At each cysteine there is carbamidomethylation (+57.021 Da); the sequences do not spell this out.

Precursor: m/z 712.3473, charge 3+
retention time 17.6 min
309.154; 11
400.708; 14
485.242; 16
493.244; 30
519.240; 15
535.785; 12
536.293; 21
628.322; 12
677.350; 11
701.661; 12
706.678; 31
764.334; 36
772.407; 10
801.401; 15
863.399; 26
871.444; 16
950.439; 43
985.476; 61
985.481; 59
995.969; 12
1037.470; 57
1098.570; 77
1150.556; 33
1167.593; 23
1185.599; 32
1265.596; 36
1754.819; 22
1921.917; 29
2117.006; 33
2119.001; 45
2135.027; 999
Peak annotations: 764.334 (y6); 863.399 (y7 +V); 950.439 (y8 +S); 1037.470 (y9 +S); 519.240 (y9++); 1150.556 (y10 +I); 1921.917 (y17); 485.242 (b4); 400.708 (b7++ +FPA); 871.444 (b8 +A); 985.481 (b9 +N); 493.244 (b9++); 1098.570 (b10 +I); 1185.599 (b11 +S); 1754.819 (b16); 1167.593 (b11-H2O); 677.350 (b13-H2O++); 706.678 (prec-NH3+++); 2135.027 (prec)
Peptide: NVDRFPAANISSVMHDAYK (0.99)
Theoretical neutral mass: 2134.0266 Da | Source protein: Efflux transporter, RND family, MFP subunit (Amuc_2029, B2UP68) | Location: 299-317 | Measured neutral mass: 2134.020 Da | Stretches of unproven order: N1-V2, D3-R4, F5-A7, M14-D16, A17-K19

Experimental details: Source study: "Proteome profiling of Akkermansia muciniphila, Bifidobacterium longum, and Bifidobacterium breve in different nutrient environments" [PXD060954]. Species sampled: Akkermansia muciniphila ATCC BAA-835. The sample: strain: ATCC BAA-835; treatment: monoculture; medium: BHI base medium; material: cell pellet; time: 24 h. The peptides result from digestion with trypsin. The instrument in this experiment was timsTOF Pro.